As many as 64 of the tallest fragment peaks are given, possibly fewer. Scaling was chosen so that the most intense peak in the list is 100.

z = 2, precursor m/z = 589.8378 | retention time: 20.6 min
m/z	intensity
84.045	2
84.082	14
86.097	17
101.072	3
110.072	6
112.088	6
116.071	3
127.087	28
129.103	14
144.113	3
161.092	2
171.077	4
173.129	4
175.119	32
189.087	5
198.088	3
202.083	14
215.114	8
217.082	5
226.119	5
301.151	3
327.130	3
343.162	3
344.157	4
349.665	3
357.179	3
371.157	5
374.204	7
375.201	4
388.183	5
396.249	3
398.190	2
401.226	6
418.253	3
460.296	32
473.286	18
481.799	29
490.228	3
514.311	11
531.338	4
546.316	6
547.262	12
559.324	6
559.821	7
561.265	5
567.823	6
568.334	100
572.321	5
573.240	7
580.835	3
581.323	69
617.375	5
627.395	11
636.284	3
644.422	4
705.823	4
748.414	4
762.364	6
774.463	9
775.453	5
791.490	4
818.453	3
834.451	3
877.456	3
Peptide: TDK(+43.01)FIISRR
Confidence in the match: 0.75
Close rivals: (+43.01)-TDKFIISRR, probability 0.15
Positional isomers that this scan does not fully resolve.
Taxon: Candidatus Nitrospira
What each peak is, taking the likeliest candidate: p-NH3^2+ (581.323) | y1 (175.119) | y7^2+ (481.799) | y7-NH3^2+ (473.286) | immonium L/I (86.097) | y4-NH3 (514.311) | y5-NH3 (627.395) | y6-NH3 (774.463) | immonium R-NH3 (112.088) | y3-NH3 (401.226) | b3 (388.183) | a2 (189.087) | b3-NH3 (371.157) | b2 (217.082) | y4 (531.338) | y5 (644.422) | y6 (791.490) | y6^2+ (396.249) | y3 (418.253) | p-H2O^2+ (580.835)

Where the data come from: The sample was taken from Candidatus Nitrospira inopinata. Digestion enzyme: trypsin. Instrument = Q Exactive HF; fragmentation = HCD.